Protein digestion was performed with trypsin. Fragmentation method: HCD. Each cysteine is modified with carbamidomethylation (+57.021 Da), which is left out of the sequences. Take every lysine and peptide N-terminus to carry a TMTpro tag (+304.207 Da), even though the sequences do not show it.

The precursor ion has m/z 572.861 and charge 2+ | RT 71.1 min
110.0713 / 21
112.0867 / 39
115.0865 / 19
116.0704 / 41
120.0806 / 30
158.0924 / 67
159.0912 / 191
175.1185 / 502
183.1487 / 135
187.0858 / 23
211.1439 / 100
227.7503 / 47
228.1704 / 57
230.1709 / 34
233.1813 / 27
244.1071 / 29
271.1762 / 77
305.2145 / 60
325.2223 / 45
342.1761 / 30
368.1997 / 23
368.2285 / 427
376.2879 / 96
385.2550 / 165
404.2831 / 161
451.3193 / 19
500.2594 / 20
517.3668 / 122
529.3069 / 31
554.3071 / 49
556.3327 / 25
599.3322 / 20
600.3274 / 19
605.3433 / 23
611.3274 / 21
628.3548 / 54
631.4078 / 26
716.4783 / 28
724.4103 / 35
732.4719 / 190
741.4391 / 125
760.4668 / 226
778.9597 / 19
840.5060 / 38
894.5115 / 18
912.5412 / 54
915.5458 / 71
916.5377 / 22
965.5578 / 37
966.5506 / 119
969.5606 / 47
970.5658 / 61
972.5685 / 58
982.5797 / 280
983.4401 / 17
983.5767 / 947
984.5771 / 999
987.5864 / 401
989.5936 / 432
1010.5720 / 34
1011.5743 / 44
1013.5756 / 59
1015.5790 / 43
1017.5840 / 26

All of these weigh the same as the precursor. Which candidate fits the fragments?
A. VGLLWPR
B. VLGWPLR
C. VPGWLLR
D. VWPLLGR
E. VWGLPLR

B fits best. Matching b and y ions: 3 for A, 7 for B, 3 for C, 3 for D and 5 for E.

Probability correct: 85%
Peak annotations:
112.0867,immonium R-NH3
158.0924,y_1-NH3
159.0912,immonium W
175.1185,y_1
271.1762,y_2-NH3
305.2145,tag ion
368.2285,y_3-NH3
376.2879,a_1
385.2550,y_3
404.2831,b_1
517.3668,b_2
554.3071,y_4-NH3
611.3274,y_5-NH3
628.3548,y_5
724.4103,y_6-NH3
732.4719,a_4
741.4391,y_6
760.4668,b_4